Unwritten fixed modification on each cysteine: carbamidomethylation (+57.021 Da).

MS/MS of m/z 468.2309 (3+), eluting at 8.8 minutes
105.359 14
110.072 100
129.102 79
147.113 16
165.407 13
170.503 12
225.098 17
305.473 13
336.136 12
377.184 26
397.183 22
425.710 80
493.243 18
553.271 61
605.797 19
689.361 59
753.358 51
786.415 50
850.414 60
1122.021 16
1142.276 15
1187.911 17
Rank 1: KAESHPPYAM[Oxidation]QK
Est. probability: 90%
Modified residues: oxidation on M10
Molecular formula: C61H95N17O19S
Intensity explained: 80%
Backbone bonds with an ion: 4 of 11
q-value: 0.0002
Protein's organism: Mytilus edulis
Neutral mass: 1401.671 Da
Residues whose order the peaks leave open: K1-H5, P7-Y8, A9-Q11
Peak assignments: 110.072 (imm(H)); 129.102 (y1-H2O); 147.113 (y1); 225.098 (internal-SH); 377.184 (y6^2); 425.710 (y7^2); 493.243 (y4); 553.271 (b5); 689.361 (y6-CH4SO); 753.358 (y6); 786.415 (y7-CH4SO); 850.414 (y7)

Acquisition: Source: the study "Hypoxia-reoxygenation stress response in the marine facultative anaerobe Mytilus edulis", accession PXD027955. Source organism: Mytilus edulis. Sample details: material: digestive gland mitochondria; extract: phosphoprotein enrichment; treatment: normoxic control. Digestion protease: trypsin. MS instrument: Q Exactive.